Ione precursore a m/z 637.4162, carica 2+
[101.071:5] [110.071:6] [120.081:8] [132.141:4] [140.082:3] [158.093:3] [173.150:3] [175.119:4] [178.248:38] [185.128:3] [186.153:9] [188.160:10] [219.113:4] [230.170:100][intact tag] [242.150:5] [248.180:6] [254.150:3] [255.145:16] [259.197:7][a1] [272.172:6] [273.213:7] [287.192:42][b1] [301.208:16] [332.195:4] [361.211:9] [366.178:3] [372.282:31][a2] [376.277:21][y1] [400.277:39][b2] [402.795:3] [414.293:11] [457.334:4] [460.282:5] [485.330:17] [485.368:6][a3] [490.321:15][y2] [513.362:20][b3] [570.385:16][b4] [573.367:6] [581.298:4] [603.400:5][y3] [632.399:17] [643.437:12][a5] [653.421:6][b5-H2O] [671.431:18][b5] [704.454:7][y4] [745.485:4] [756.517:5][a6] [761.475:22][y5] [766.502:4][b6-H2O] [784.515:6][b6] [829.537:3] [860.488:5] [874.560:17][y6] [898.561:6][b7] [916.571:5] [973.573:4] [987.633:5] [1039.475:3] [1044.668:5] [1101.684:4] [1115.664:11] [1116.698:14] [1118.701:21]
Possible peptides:
1) (tmt)-GILGTLNK(tmt)	very strong
Modified residues: a TMT 6/10/11-plex tag on the N-terminus and a TMT 6/10/11-plex tag on K8
Molecular formula: C52[13C]8H106N12[15N]2O15
Intensity explained: 56%
Backbone bonds with an ion: 7 of 7
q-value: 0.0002
Protein match: Shootin-1 (SHTN1, A0MZ66)
Protein positions: 451-458
Organism: Homo sapiens
Neutral mass: 1272.818 Da

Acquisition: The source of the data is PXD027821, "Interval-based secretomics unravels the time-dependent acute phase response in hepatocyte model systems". Sample: Homo sapiens. Recorded for this sample: material: secretome (cell culture supernatant). Peptides were produced with trypsin as the protease. Instrument used: Q Exactive.